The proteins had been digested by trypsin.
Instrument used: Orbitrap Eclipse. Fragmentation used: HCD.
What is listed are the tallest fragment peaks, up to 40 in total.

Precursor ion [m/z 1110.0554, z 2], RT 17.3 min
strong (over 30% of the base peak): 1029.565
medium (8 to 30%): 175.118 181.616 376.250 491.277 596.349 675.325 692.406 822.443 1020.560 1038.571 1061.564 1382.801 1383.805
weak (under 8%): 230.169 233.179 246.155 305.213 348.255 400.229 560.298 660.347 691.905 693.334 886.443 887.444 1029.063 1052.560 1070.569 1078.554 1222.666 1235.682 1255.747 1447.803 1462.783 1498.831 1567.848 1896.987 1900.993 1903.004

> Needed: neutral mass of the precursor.
By the relation M = (m/z − 1.00728) × 2, M is 2218.096 Da.

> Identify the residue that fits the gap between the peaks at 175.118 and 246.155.
They sit 71.037 apart, and that matches alanine (A) (residue mass 71.037).

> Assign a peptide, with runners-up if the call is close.
(+304.21)-ADS(+79.97)DGAK(+304.21)PEPVAM(+15.99)AR
Chance of being right: 99%
Close rivals: none

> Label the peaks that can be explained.
175.118 is y1; 246.155 is y2; 305.213 is tag ion; 348.255 is a1; 376.250 is b1; 400.229 is y4-CH4SO; 491.277 is b2; 560.298 is b3-H3PO4; 596.349 is y6-CH4SO; 660.347 is y6; 675.325 is b4-H3PO4; 822.443 is y8-CH4SO; 886.443 is y8; 1235.682 is b7-H3PO4; 1382.801 is y11-CH4SO